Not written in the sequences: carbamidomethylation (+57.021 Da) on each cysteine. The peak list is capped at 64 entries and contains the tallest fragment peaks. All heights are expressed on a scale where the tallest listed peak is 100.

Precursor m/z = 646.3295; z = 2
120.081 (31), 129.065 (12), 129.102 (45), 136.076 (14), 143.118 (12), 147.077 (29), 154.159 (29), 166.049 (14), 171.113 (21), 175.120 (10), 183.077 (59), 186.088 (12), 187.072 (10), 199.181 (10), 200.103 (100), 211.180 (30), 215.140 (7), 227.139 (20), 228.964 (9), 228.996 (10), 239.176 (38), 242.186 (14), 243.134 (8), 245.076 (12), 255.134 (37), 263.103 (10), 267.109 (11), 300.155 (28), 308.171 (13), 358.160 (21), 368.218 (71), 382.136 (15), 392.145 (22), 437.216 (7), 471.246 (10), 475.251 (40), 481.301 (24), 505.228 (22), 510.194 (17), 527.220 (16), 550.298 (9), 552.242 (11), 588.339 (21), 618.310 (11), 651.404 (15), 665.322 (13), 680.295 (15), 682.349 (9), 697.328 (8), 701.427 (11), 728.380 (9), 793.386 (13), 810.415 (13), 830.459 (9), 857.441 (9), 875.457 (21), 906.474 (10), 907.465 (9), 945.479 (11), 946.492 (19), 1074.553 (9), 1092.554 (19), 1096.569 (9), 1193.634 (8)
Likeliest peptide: AQFDELLKEAGA
Reliability: high
Modified residues: none
Theoretical neutral mass: 1290.6456 Da
Mass error: -0.9 ppm
Cleavages seen: 8 of 11
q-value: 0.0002
Peak labels: 120.081 -> imm F; 129.065 -> y2-H2O+; 147.077 -> y2+; 183.077 -> b2-NH3+; 200.103 -> b2+; 358.160 -> int. DEL; 392.145 -> int. FDE; 471.246 -> int. DELL; 475.251 -> y5+; 505.228 -> int. FDEL; 588.339 -> y6+; 701.427 -> y7+; 830.459 -> y8+; 945.479 -> y9+; 1074.553 -> b9+; 1092.554 -> y10+

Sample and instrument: Sample conditions: organism: Metallosphaera javensis; material: whole cells; treatment: none (host monoculture). Enzyme: trypsin. Mass spectrometer: Orbitrap Exploris 480. Fragmentation method: HCD.